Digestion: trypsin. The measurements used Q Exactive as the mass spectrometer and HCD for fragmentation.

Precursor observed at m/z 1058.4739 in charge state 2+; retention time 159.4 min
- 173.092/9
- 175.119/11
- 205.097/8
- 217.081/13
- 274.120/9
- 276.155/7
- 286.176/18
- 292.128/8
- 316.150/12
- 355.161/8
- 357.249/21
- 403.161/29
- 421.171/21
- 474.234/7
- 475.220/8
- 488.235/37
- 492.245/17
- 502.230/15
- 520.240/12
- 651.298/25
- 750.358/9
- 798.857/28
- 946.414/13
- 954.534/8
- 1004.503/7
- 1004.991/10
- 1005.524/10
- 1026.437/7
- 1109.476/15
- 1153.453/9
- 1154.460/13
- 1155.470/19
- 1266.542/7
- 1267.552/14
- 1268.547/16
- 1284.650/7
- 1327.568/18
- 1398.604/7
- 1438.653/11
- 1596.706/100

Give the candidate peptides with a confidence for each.
  GFSEVPTAGDEFEVYPDEK (near certain, 99%)

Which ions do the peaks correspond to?
276.155: y2, 488.235: y4, 651.298: y5, 1327.568: y11, 1398.604: y12, 1596.706: y14, 798.857: y14^2, 205.097: b2, 292.128: b3, 421.171: b4, 520.240: b5, 274.120: b3-18, 403.161: b4-18, 502.230: b5-18, 492.245: a5, 173.092: TA internal, 217.081: SE internal, 316.150: SEV internal, 475.220: VYPD internal

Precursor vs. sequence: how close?
By calculation the m/z is 1058.4733, which means an error of +0.6 ppm.

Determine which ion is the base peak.
The ion observed at m/z 1596.706 is y14. It represents the last 14 residues (PTAGDEFEVYPDEK), charge 1+.